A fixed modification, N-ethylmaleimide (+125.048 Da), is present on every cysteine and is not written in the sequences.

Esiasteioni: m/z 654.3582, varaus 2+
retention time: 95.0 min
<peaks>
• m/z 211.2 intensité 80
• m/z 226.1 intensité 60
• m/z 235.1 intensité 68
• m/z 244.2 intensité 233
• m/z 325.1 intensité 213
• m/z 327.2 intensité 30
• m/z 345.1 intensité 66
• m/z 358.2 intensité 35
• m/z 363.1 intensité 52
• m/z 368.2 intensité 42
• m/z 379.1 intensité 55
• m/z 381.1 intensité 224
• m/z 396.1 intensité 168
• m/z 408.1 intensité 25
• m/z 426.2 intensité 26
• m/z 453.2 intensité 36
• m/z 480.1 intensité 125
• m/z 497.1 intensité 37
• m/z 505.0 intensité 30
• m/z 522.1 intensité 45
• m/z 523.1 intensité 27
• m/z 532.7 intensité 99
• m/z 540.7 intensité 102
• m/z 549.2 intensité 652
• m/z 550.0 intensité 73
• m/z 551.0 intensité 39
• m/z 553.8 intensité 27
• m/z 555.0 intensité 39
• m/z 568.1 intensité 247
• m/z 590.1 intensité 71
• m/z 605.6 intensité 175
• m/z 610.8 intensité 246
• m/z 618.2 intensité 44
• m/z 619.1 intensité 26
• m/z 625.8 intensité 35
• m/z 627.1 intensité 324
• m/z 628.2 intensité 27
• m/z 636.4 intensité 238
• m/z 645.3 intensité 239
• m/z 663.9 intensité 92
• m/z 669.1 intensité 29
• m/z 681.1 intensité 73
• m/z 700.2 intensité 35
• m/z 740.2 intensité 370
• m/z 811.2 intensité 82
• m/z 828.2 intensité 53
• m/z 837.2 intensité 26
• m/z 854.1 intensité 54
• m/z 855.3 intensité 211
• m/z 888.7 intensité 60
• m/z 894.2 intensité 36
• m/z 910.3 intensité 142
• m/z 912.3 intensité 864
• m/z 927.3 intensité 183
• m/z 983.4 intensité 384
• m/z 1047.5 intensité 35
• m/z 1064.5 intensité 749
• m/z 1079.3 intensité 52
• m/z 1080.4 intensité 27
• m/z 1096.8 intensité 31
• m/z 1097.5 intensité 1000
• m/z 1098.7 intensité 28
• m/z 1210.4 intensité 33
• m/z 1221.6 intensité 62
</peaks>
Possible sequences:
#1 PINAGDLFVHPK	99%
Modifications: none
Molecular formula: C61H94N16O16
Calculated monoisotopic mass: 1306.7034 Da
Precursor error: -1.2 ppm
Matched intensity: 80%
Bond coverage: 10 of 11
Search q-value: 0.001
Protein match: Chymotrypsin-like elastase family member 3B (Cela3b, Q9CQ52)
Organism: Mus musculus
Precursor neutral mass: 1306.702 Da
Residues whose order the peaks leave open: P11-K12
Peak assignments:
- 211.2: b2
- 226.1: y2-H2O
- 244.2: y2
- 325.1: b3
- 363.1: y3-H2O
- 368.2: a4
- 379.1: b4-NH3
- 381.1: y3
- 396.1: b4
- 453.2: b5
- 480.1: y4
- 532.7: b10++
- 549.2: y10++
- 568.1: b6
- 605.6: y11++
- 627.1: y5
- 628.2: y5 M+1
- 645.3: precursor-H2O++
- 681.1: b7
- 740.2: y6
- 811.2: b8-NH3
- 828.2: b8
- 855.3: y7
- 910.3: b9-NH3
- 912.3: y8
- 927.3: b9
- 983.4: y9
- 1047.5: b10-NH3
- 1064.5: b10
- 1079.3: y10-H2O
- 1097.5: y10
- 1098.7: y10 M+1
- 1210.4: y11

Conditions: Digest: trypsin. Instrument: Orbitrap Fusion Lumos, CID. Fragments were measured at unit resolution, so match them within 0.5 m/z.